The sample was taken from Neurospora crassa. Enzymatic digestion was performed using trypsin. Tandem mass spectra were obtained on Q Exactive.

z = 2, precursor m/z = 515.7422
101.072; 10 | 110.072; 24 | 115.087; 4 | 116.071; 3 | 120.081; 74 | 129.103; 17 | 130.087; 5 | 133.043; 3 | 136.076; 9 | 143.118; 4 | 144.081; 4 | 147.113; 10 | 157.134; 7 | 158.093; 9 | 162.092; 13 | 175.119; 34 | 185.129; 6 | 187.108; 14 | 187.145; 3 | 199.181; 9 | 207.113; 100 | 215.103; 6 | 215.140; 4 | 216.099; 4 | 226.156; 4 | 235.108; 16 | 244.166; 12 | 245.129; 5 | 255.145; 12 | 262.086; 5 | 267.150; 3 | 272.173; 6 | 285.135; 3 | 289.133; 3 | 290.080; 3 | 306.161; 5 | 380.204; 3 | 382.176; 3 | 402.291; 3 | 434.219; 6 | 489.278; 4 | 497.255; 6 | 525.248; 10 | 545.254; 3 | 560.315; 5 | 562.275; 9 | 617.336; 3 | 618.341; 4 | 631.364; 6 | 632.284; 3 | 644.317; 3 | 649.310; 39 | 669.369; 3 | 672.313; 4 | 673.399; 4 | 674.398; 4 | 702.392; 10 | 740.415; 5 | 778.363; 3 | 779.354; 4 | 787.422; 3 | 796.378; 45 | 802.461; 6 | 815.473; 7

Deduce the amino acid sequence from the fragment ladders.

With m/z 515.7422 and charge 2+, the precursor has a neutral mass of 1029.470 Da.

In the y series, reading runs from the C-terminus and begins at water plus a proton (19.018):
y1 175.119: +156.101 = R
y2 306.161: +131.042 = M
y3 434.219: +128.058 = Q
y4 562.275: +128.056 = Q
y5 649.310: +87.035 = S
y6 796.378: +147.068 = F
MH+ - last y ion: 234.10 = a gap that could be A + Y, or F + S, or H + P

From the N-terminus, the b series, with one proton (1.007) as its origin:
b2 235.108: +234.101 = a gap that could be A + Y, or F + S, or H + P
b3 382.176: +147.068 = F

Result: <gap 234.101>FSQQMR, incomplete where a mass is shown.

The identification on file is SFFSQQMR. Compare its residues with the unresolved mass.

234.101: SF, 234.100 by calculation
Peptide mass: 1029.470 Da (calculated).

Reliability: 99%
Ions assigned:
mz,ion
175.119,y1
306.161,y2
434.219,y3
562.275,y4
649.310,y5
796.378,y6
235.108,b2
382.176,b3
158.093,y1-NH3
289.133,y2-NH3
545.254,y4-NH3
632.284,y5-NH3
778.363,y6-H2O
779.354,y6-NH3
207.113,a2
216.099,internal SQ
101.072,imm(Q)
120.081,imm(F)